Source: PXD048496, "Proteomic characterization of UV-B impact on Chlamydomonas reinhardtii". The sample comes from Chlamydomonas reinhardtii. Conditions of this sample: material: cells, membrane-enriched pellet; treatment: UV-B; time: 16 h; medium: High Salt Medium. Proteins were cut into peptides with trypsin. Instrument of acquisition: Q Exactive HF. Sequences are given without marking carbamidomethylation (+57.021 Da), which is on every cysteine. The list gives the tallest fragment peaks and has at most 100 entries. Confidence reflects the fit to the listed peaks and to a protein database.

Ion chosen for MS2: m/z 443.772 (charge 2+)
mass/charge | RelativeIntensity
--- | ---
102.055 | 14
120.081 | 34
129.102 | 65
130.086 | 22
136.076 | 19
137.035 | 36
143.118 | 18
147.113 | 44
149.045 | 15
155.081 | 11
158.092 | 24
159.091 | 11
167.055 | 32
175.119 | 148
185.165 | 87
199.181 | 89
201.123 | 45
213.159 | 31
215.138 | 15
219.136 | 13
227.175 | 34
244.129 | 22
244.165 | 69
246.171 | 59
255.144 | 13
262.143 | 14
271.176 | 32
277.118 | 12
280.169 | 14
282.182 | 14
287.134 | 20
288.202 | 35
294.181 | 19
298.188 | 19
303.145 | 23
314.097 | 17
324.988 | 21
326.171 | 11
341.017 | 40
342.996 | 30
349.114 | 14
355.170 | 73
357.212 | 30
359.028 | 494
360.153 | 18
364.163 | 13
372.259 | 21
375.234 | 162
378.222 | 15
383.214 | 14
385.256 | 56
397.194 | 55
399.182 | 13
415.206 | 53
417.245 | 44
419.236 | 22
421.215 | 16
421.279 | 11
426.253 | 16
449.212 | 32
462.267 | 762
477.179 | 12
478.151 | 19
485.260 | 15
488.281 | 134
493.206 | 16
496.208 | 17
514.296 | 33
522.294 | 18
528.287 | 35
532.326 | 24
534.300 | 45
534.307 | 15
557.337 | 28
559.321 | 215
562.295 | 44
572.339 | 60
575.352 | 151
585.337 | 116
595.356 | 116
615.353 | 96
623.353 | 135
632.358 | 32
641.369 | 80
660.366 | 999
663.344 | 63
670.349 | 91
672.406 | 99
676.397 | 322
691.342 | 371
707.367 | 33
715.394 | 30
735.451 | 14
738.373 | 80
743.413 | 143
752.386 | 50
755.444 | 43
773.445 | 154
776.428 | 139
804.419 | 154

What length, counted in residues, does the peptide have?
Its length is 8 residues.

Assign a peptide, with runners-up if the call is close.
LLTAALER (prob. 0.99)

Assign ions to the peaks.
y6 660.366 | y5 559.321 | y7 773.445 | y1 175.119 | y4 488.281 | a2 199.181 | y3 417.245 | y7-H2O 755.444 | b2 227.175 | internal LTAA 357.212 | y1-NH3 158.092 | internal TAA 244.129 | y2-NH3 287.134 | y7-H2O++ 378.222 | immonium E 102.055

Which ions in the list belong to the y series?
y1, y3, y4, y5, y6 and y7.